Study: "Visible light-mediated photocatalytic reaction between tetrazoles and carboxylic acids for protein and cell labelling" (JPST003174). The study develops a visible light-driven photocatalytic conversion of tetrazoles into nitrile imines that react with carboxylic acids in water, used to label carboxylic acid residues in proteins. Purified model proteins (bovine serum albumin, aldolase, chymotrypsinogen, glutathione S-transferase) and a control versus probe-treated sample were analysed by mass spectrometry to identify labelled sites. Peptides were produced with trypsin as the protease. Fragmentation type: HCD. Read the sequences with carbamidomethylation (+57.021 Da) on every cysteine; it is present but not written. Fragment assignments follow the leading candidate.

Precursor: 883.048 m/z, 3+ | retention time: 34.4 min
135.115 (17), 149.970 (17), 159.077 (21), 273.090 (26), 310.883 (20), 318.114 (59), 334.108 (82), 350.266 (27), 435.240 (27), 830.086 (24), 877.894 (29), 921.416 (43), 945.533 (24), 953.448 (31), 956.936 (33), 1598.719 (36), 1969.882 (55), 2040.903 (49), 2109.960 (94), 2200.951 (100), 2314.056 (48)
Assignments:
m/z 435.240: y3
m/z 877.894: y17 2+
m/z 921.416: y18 2+
m/z 956.936: y19 2+
m/z 1969.882: y20
m/z 2200.951: y22
m/z 2314.056: y23
m/z 334.108: b3
m/z 159.077: a2
Ranked matches:
  DAM[Oxidation]ICAGASGVSSCM[Oxidation]GDSGGPLVCKK (90%)
Modifications: oxidation on M3 and oxidation on M15 | Molecular formula: C103H175N31O40S5 | Calculated monoisotopic mass: 2646.1216 Da | Matched intensity: 51% | Cleavages seen: 7 of 25 | Order not shown by the fragments: D1-M3, C5-A6, G10-V23, C24-K26